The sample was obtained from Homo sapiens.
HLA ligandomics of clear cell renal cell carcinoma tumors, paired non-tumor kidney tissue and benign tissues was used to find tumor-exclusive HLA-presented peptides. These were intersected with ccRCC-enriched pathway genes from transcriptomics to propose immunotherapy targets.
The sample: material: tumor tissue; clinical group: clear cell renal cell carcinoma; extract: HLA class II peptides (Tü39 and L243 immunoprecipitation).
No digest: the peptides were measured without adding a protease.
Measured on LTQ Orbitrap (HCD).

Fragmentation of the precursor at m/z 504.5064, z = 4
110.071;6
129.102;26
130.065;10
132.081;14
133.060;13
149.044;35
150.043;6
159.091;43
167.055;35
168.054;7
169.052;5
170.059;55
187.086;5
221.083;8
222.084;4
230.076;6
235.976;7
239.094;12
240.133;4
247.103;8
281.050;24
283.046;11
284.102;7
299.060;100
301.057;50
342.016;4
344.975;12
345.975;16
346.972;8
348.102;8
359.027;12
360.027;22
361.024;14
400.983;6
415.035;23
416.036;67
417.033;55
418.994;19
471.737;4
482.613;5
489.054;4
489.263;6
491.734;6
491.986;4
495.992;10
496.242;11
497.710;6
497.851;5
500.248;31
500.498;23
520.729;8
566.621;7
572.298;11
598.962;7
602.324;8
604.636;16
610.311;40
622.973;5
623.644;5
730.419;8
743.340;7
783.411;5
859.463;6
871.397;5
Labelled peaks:
- y1 +N, 133.060
- y2 +N, 247.103
- y5 +NKI, 602.324
- y6 +K, 730.419
- y7 +E, 859.463
- y14^3+, 572.298
- y15^3+ +N, 610.311
- y2-NH3, 230.076
- b2-NH3, 284.102
- b8-NH3^2+, 520.729
- precursor-NH3^4+, 500.248
- immonium W, 159.091
- precursor-NH3^4+ isotope, 500.498
Candidate: WNQRQSEQVEKNKINN - 90%
Modified residues: none; Molecular formula: C84H135N29O29; Theoretical neutral mass: 2013.9980 Da; Share of listed intensity explained: 21%; Backbone bonds with an ion: 7 of 15; Organism: Homo sapiens; Order taken from the database: Q3-V9, N12-I14